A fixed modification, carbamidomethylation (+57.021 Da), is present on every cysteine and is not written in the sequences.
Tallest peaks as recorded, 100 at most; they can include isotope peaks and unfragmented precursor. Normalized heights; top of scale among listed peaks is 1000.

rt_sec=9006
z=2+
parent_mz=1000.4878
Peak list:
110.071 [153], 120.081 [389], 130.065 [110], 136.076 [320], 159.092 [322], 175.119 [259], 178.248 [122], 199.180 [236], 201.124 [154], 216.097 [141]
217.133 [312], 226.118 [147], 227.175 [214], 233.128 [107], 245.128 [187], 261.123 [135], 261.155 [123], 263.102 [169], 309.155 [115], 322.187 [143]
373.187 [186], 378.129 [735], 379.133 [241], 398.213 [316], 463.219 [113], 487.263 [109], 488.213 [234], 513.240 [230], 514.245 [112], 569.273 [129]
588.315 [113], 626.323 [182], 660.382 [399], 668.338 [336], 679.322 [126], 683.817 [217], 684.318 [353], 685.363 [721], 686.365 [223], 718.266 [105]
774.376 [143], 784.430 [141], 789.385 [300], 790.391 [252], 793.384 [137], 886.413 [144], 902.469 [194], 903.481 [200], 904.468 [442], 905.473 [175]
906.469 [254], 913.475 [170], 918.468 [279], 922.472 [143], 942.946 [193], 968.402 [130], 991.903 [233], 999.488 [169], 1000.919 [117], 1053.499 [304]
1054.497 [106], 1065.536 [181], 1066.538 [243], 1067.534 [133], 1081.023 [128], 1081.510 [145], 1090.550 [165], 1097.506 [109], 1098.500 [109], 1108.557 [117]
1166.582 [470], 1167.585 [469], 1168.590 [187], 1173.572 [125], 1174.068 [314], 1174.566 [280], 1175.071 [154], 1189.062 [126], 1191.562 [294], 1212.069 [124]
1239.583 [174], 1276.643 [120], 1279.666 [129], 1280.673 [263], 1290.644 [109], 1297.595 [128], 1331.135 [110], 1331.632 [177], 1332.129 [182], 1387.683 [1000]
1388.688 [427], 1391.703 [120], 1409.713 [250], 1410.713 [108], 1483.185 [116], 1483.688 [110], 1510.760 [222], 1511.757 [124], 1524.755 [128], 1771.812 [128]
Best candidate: FDDLTELTYLYLDHNK
Chance of being right: 99%
Mods: none; Formula: C92H134N20O30; Calculated monoisotopic mass: 1998.9575 Da; Precursor error: +1.8 ppm; Specificity: one end was not made by the enzyme; Order not fixed by the main ion series: F1-D2, L4-E6, N15-K16
Ions assigned:
261.155,y2
398.213,y3
513.240,y4
626.323,y5
789.385,y6
902.469,y7
1065.536,y8
1166.582,y9
1279.666,y10
263.102,b2
378.129,b3
1098.500,b9
110.071,imm. H
120.081,imm. F
136.076,imm. Y
379.133,b3 isotope
514.245,y4 isotope
790.391,y6 isotope
1167.585,y9 isotope
1168.590,y9 2nd isotope

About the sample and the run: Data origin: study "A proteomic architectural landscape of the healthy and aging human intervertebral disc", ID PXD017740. The material is from Homo sapiens. Recorded for this sample: material: intervertebral disc; extract: 4M guanidine hydrochloride extract, tryptic peptides; fraction: high pH reversed-phase fraction 2. The sample was digested using trypsin. The fragmentation method was HCD, and the measurements were made on Orbitrap Fusion Lumos.